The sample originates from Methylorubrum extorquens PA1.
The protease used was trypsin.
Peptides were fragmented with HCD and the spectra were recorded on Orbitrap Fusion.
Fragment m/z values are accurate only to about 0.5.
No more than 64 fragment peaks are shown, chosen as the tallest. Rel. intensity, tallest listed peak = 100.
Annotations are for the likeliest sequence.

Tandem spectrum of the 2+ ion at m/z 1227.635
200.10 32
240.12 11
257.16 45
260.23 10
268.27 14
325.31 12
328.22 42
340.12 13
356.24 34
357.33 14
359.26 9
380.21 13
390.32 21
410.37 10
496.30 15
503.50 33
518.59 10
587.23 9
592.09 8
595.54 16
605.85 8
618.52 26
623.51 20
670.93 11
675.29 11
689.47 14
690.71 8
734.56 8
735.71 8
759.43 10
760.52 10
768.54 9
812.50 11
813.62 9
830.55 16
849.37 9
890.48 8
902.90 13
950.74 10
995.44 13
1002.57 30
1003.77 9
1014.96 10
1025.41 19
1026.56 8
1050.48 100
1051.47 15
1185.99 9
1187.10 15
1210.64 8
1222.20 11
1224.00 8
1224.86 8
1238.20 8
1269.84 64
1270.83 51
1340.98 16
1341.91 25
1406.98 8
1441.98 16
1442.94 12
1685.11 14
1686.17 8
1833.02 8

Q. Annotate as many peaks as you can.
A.
- 390.32: y4
- 503.50: y5
- 618.52: y6
- 689.47: y7
- 1002.57: y10
- 1269.84: y13
- 1340.98: y14
- 670.93: y14^2+
- 1441.98: y15
- 1685.11: y18
- 1050.48: y22^2+
- 200.10: b2
- 257.16: b3
- 356.24: b4
- 623.51: b7
- 240.12: b3-17
- 995.44: b11-18
- 328.22: a4
- 496.30: a6
- 595.54: a7
- 1270.83: y13 iso1
- 1442.94: y15 iso1
- 1686.17: y18 iso1

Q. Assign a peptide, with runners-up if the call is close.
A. AQGVPAVFGDATAPGILEAADIGSAR
Confidence: firm, 99%